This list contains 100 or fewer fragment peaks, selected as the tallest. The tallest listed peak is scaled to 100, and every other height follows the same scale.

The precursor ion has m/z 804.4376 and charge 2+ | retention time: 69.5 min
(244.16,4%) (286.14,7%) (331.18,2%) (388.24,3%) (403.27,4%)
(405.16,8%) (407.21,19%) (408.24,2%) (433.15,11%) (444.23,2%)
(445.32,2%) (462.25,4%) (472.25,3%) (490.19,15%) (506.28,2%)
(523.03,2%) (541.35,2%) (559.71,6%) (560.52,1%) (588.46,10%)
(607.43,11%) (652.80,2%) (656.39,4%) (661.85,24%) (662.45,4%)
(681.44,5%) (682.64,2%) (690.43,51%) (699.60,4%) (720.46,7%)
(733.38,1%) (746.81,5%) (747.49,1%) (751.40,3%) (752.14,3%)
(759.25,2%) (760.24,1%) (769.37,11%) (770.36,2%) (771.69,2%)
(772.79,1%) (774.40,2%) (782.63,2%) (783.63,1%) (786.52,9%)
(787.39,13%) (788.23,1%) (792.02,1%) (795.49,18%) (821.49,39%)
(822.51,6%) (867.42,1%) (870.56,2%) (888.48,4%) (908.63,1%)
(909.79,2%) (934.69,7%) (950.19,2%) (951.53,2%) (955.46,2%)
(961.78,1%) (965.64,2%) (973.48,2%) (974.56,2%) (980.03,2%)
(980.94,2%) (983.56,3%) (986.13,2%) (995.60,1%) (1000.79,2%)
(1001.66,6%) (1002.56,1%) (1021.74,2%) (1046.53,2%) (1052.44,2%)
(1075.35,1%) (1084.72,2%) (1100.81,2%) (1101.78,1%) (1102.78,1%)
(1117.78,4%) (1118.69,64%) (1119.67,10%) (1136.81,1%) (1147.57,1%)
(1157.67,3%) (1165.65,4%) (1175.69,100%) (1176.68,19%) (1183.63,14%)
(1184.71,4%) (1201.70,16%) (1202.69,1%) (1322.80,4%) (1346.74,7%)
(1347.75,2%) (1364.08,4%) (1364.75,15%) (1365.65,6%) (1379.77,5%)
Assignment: DLGFGPSITLTVYPK
Match confidence: 99%
Other candidates: -
Modified residues: none
Elemental formula: C76H118N16O22
Error: -0.0 ppm
Matched intensity: 82%
Backbone bonds with an ion: 11 of 14
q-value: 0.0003
Observed mass: 1606.861 Da
Explained peaks: y11 = 1175.69; y10 = 1118.69; y13^2 = 690.43; y7 = 821.49; y12^2 = 661.85; y3 = 407.21; y11 iso1 = 1176.68; parent-H2O^2 = 795.49; b12 = 1201.70; b5 = 490.19; b13 = 1364.75; b12-H2O = 1183.63; b8 = 787.39; b8-H2O = 769.37; y5 = 607.43; b4 = 433.15; y11^2 = 588.46; y10 iso1 = 1119.67; a4 = 405.16; b13-H2O = 1346.74; y8 = 934.69; b3 = 286.14; y6 = 720.46; b13 iso1 = 1365.65; y7 iso1 = 822.51; b10 = 1001.66; y13 = 1379.77; a5 = 462.25; b12-H2O iso1 = 1184.71; b9 = 888.48; y2 = 244.16; y12 = 1322.80; b7-H2O = 656.39; b10-H2O = 983.56; b5-H2O = 472.25; y11-H2O = 1157.67; y9 = 1021.74; b11-H2O = 1084.72; b9-H2O = 870.56; b13-H2O iso1 = 1347.75; b8-H2O iso1 = 770.36; y3 iso1 = 408.24; b12 iso1 = 1202.69; b8 iso1 = 788.23; b10 iso1 = 1002.56

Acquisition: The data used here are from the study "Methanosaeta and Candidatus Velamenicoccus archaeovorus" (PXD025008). Sample details: run type: fraction series; organism: Methanosaeta and Candidatus Velamenicoccus archaeovorus (enrichment culture); material: cells; medium: methanogenic medium with limonene as carbon source; fraction: gel slice 10. The enzyme used for digestion was trypsin. Mass spectrometer LTQ Orbitrap Velos, fragmentation CID. The fragment scans are low resolution (about ±0.5 m/z).